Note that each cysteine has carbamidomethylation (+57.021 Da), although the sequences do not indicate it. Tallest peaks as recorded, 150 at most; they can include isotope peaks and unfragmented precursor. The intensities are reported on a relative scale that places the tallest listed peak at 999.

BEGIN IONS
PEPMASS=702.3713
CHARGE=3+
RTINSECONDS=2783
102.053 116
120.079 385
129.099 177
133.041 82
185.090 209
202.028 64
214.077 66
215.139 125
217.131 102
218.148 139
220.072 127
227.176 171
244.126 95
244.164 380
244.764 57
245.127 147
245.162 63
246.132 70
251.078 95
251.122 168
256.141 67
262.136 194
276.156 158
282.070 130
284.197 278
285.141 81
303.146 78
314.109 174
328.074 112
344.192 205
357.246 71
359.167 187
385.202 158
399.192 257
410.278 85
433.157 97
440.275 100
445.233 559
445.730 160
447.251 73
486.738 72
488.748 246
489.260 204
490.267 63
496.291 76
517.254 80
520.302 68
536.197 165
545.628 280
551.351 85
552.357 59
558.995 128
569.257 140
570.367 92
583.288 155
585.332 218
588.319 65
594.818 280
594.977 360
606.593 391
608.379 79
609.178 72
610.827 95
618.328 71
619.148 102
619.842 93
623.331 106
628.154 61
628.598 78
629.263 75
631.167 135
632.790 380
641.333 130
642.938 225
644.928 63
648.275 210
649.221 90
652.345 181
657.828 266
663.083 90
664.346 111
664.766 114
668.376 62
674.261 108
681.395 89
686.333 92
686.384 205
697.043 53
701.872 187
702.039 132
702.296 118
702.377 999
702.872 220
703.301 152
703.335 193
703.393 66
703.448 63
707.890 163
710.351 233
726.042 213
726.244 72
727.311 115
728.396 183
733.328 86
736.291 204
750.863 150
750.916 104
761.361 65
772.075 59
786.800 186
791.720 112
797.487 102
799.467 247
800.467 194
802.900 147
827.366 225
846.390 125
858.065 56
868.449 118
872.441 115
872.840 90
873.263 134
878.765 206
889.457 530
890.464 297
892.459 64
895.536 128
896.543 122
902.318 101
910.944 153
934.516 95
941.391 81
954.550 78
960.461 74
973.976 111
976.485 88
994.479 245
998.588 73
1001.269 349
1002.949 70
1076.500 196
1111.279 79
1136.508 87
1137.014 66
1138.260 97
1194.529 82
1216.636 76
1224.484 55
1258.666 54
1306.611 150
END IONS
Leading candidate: LTFPGGLLIGCSPGFMNVPK
Match probability: 0.90
Modified residues: only the fixed ones
Mass error: +3.4 ppm
Backbone bonds with an ion: 9 of 19
From protein: Electron transfer flavoprotein-ubiquinone oxidoreductase, mitochondrial (ETFDH, Q16134)
Measured neutral mass: 2104.092 Da
Stretches of unproven order: L1-T2, P4-L7, I9-G10, P13-F15, M16-V18, P19-K20
Matched peaks: 244.164 = y2+ +PK, 588.319 = y5+ +MNV, 889.457 = y8+ +PGF, 445.233 = y8++, 976.485 = y9+ +S, 488.748 = y9++, 1136.508 = y10+ +C, 1306.611 = y12+ +IG, 710.351 = y13++ +L, 872.441 = y17++, 215.139 = b2+ +LT, 686.384 = b7+, 799.467 = b8+ +L, 1216.636 = b12+, 344.192 = b3-H2O+, 668.376 = b7-H2O+, 284.197 = internal GLL, 359.167 = internal FPGG, 551.351 = internal PGGLLI, 120.079 = imm F, 133.041 = imm C(cam), 552.357 = internal PGGLLI iso1, 800.467 = b8+ iso1, 890.464 = y8+ iso1

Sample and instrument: Source species: Homo sapiens. The peptides come from proteins digested with trypsin. Note that the instrument was 6550 iFunnel Q-TOF LC/MS.